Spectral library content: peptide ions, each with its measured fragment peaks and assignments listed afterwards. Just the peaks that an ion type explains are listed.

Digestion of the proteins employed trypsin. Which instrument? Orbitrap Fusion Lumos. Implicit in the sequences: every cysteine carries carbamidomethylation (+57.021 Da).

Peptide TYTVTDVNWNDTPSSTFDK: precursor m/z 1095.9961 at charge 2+
173.128,9.1[internal-TV-CO] 201.123,18.0[internal-TV] 237.123,43.6[a2] 262.139,15.3[y2] 265.118,43.4[b2] 348.155,52.0[b3-H2O] 366.166,17.1[b3] 409.211,11.1[y3]
417.198,11.6[internal-TVTD] 447.223,7.7[b4-H2O] 510.258,9.6[y4] 597.291,20.2[y5] 635.266,16.8[internal-PSSTFD] 649.292,9.2[y11^2+] 763.347,13.0[y7-H2O] 781.367,100.0[y7]
882.418,22.2[y8] 997.447,16.8[y9] 1111.483,23.1[y10] 1411.623,21.7[y12]
Match probability: 0.99

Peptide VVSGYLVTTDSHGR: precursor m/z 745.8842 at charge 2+
136.076,11.3[Imm-Y] 171.149,21.6[a2] 175.118,11.0[y1] 187.107,3.8[internal-VS] 199.144,12.9[b2] 308.125,22.1[internal-SGY] 343.194,5.6[b4] 407.192,10.1[internal-VSGY]
421.209,14.1[internal-SGYL] 456.230,28.4[y4] 571.258,12.2[y5] 672.304,22.0[y6] 756.323,7.7[y7-NH3] 773.350,100.0[y7] 872.417,88.7[y8] 985.501,59.4[y9]
1148.551,11.3[y10] 1205.588,19.6[y11] 1292.609,86.4[y12]
Match probability: 0.99

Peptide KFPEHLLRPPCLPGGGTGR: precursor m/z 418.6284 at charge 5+
175.118,10.1[y1] 212.102,3.1[internal-PGG] 232.140,20.0[y2] 276.170,2.8[b2] 333.188,12.5[y3] 364.160,5.3[internal-PEH] 372.199,17.9[y4-H2O] 390.209,8.3[y4]
429.223,24.2[y5-H2O] 447.232,12.4[y5] 477.247,3.8[internal-PEHL] 486.242,20.3[y10^2+] 502.266,3.5[b4] 504.253,12.5[y6] 583.296,16.8[y7-H2O] 639.327,15.4[b5]
746.429,3.9[internal-PEHLLR] 1118.646,2.8[b9] 1347.735,33.1[a11] 1358.706,27.6[b11-NH3] 1375.727,100.0[b11] 1460.813,6.9[a12] 1488.811,8.9[b12]
Match probability: 0.99

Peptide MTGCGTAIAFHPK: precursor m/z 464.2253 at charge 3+
129.102,13.6[y1-H2O] 133.043,10.6[Imm-C(cam)] 147.113,11.9[y1] 159.077,5.2[internal-TG] 205.101,14.6[a2] 218.060,9.8[internal-GC] 226.156,9.3[y2-H2O] 233.096,8.3[b2]
235.119,8.3[internal-HP] 244.166,59.3[y2] 257.140,5.6[internal-FH-CO] 285.135,15.5[internal-FH] 301.098,7.8[internal-TGC-H2O] 319.108,11.7[internal-TGC] 356.172,63.0[internal-AFH] 363.215,9.1[y3-H2O]
376.131,4.2[internal-TGCG] 381.226,25.0[y3] 469.256,13.2[internal-IAFH] 528.294,27.7[y4] 590.209,17.4[b6-H2O] 599.331,100.0[y5] 661.245,17.7[b7-H2O] 679.254,4.9[b7]
712.415,44.9[y6] 783.452,29.3[y7] 884.504,11.4[y8] 923.516,6.3[y9-H2O] 941.521,26.6[y9] 1083.544,4.7[y10-H2O]
Match probability: 0.99